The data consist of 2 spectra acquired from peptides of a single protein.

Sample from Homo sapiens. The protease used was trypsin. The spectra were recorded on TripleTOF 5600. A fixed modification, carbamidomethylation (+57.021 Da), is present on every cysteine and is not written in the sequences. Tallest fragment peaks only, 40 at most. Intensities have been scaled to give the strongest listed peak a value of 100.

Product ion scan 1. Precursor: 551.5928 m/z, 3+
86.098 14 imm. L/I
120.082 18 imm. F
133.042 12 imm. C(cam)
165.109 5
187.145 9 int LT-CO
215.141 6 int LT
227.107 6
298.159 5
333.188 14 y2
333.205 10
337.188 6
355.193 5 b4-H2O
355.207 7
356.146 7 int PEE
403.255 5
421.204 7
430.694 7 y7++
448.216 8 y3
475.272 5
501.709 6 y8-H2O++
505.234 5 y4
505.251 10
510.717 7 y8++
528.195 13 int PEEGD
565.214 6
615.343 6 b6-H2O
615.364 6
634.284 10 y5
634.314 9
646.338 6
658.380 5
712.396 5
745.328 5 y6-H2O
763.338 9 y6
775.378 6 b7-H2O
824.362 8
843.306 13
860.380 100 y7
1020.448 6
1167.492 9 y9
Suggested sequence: ASLTLFCPEEGDWK, 99%

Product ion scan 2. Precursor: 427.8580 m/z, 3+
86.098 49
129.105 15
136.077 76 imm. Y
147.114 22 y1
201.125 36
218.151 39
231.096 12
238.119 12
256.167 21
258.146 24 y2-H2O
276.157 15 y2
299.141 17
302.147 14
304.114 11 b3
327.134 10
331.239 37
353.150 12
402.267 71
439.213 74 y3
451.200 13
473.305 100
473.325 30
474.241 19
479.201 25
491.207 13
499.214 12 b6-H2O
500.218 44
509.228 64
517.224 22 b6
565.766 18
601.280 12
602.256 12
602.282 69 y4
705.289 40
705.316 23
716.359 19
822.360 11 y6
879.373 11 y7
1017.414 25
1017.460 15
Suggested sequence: TSDVGGYYYEK, 99%

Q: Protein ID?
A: Microtubule-associated protein 1B (MAP1B, P46821).